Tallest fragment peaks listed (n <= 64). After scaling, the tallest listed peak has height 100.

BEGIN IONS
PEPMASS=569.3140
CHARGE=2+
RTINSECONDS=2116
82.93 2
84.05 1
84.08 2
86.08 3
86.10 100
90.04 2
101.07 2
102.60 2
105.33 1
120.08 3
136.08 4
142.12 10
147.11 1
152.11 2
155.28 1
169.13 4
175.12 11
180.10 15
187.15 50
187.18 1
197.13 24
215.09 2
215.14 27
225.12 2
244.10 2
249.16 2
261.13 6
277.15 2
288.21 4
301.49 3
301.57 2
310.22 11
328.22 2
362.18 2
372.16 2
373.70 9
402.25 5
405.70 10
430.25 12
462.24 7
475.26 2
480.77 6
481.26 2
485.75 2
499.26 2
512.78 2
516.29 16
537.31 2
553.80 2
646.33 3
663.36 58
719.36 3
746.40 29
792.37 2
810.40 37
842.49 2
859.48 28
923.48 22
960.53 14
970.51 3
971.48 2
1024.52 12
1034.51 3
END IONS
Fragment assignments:
y1 +R 175.12
y2 +L 288.21
y3 +N 402.25
y4 +N 516.29
y5 +F 663.36
y6 +M(ox) 810.40
y6^2 405.70
y7 +L 923.48
y7^2 462.24
y8 +T 1024.52
b2 +IT 215.14
b3 +L 328.22
b4 +M(ox) 475.26
y4-17 499.26
y5-17 646.33
y6-64 746.40
y6-64^2 373.70
y7-64 859.48
y7-64^2 430.25
y8-64 960.53
b2-18 197.13
b3-18 310.22
b6-17 719.36
a2 187.15
precursor-64^2 537.31
LM(ox) internal 261.13
TLM(ox) internal 362.18
L/I immonium 86.10
F immonium 120.08
Best candidate: ITLM(ox)FNNLR
Assignment confidence: 0.99
Alternatives: none
Calculated mass: 1136.6012 Da | Explained intensity: 84% | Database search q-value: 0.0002 | Protein: Cubilin (CUBN, O60494) | Protein's organism: Homo sapiens

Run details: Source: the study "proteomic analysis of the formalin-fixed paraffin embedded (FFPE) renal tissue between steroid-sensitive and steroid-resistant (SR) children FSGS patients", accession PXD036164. This sample is of Homo sapiens origin. Sample details: material: kidney biopsy, formalin-fixed paraffin-embedded; clinical group: focal segmental glomerulosclerosis (children). Cleavage enzyme: trypsin. Instrument = Q Exactive HF; fragmentation = HCD.